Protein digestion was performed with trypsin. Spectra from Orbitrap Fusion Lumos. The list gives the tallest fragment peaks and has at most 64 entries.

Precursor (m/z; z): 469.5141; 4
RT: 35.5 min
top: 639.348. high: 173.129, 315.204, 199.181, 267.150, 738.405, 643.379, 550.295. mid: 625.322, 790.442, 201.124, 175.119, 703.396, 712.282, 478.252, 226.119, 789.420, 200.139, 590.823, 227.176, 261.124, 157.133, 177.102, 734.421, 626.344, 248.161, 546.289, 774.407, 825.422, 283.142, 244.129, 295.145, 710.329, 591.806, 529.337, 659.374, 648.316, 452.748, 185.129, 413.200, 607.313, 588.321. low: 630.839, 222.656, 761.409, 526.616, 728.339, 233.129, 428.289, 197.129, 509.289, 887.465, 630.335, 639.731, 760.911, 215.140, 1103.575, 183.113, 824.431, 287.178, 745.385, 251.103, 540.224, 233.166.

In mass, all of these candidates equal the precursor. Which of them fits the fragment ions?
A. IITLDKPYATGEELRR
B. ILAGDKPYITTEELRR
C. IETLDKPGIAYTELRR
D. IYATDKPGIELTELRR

(B)

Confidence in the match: high
Marked peaks: 175.12 = y1 | 199.18 = a2 | 222.66 = y3^2 | 227.18 = b2 | 287.18 = y4^2 | 452.75 = y7^2 | 509.29 = y8^2 | 526.62 = y13^3 | 550.30 = y14^3 | 590.82 = y9^2 | 630.84 = y10-NH3^2 | 639.35 = y10^2 | 703.40 = y11^2 | 760.91 = y12^2 | 761.41 = y12^2 13C | 789.42 = y13^2 | 887.47 = y7-NH3